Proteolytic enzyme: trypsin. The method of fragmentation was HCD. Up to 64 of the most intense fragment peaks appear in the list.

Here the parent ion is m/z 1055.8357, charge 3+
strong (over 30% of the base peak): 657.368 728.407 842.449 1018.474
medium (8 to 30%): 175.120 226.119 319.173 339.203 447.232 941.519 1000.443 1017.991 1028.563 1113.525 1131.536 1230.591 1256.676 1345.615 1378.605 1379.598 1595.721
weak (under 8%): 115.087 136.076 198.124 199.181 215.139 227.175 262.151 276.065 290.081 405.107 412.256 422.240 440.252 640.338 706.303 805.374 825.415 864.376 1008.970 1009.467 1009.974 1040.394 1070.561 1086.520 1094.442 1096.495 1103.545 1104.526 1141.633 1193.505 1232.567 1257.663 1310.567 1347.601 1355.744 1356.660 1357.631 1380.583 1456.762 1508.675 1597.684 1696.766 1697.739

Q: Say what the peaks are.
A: 175.120 = y1; 262.151 = y2; 319.173 = y3; 447.232 = y4; 657.368 = y6; 728.407 = y7; 842.449 = y8; 941.519 = y9; 1070.561 = y10; 1230.591 = y11; 1345.615 = y12; 1508.675 = y13; 1595.721 = y14; 1696.766 = y15; 1017.991 = y18++; 227.175 = b2; 412.256 = b4; 1131.536 = b11; 1356.660 = b13; 640.338 = y6-NH3; 825.415 = y8-NH3; 1008.970 = y18-H2O++; 1009.467 = y18-NH3++; 1000.443 = b10-H2O; 1113.525 = b11-H2O; 199.181 = a2; 1103.545 = a11; 198.124 = internal-PQ-CO; 215.139 = internal-LT; 226.119 = internal-PQ; 276.065 = internal-DC[Carbamidomethyl]; 290.081 = internal-C[Carbamidomethyl]E; 339.203 = internal-LPQ; 405.107 = internal-DC[Carbamidomethyl]E; 440.252 = internal-PQLT; 136.076 = imm(Y); 1009.974 = y18-NH3++ M+1

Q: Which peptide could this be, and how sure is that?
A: LLGQSMDESGLPQLTSYDC[Carbamidomethyl]EVNAPIQGSR
Estimated probability: 99%
Competing matches: none close

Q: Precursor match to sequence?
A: We calculate m/z 1055.8324, so the error is +3.1 ppm.

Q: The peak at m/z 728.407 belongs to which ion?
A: m/z 728.407 is due to y7, that is, the last 7 residues (APIQGSR), charge 1+.

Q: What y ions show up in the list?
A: y1, y2, y3, y4, y6, y7, y8, y9, y10, y11, y12, y13, y14, y15 and y18.